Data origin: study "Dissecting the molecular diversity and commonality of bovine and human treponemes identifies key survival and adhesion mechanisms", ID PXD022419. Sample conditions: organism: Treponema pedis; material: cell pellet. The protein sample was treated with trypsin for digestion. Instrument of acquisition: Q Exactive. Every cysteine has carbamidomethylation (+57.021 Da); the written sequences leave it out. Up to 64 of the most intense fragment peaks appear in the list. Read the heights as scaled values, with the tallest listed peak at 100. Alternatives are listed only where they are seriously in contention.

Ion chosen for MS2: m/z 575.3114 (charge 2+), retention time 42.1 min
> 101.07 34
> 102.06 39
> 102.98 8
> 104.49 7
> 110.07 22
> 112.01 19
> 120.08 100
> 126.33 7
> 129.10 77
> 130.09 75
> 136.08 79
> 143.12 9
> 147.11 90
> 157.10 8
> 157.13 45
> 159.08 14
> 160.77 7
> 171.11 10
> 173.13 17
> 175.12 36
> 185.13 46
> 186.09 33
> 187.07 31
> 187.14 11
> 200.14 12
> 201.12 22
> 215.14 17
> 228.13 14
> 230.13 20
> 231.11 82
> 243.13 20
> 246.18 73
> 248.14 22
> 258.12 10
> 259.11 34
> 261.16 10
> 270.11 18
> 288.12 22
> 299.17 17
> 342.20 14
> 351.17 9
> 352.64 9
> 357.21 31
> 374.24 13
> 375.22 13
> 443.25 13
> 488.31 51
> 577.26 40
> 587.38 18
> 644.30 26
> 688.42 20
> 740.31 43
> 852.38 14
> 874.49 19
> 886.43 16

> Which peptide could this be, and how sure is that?
QFGETVLEVK, 99%

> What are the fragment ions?
| m/z | ion |
|---|---|
| 101.07 | a1 |
| 102.06 | immonium E |
| 120.08 | immonium F |
| 129.10 | y1-18 |
| 130.09 | y1-17 |
| 147.11 | y1 |
| 159.08 | GE-28 internal |
| 173.13 | TV-28 internal |
| 187.07 | GE internal |
| 201.12 | TV internal |
| 215.14 | LE-28 internal |
| 243.13 | LE internal |
| 246.18 | y2 |
| 248.14 | a2 |
| 258.12 | b2-18 |
| 259.11 | b2-17 |
| 270.11 | GET-18 internal |
| 288.12 | GET internal |
| 342.20 | VLE internal |
| 357.21 | y3-18 |
| 375.22 | y3 |
| 443.25 | ETVL internal |
| 488.31 | y4 |
| 587.38 | y5 |
| 644.30 | b6-18 |
| 688.42 | y6 |
| 874.49 | y8 |
| 886.43 | b8-18 |

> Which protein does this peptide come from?
Monosaccharide-transporting ATPase (TPE_2480, S5ZQL0, Treponema pedis), residues 283 to 292.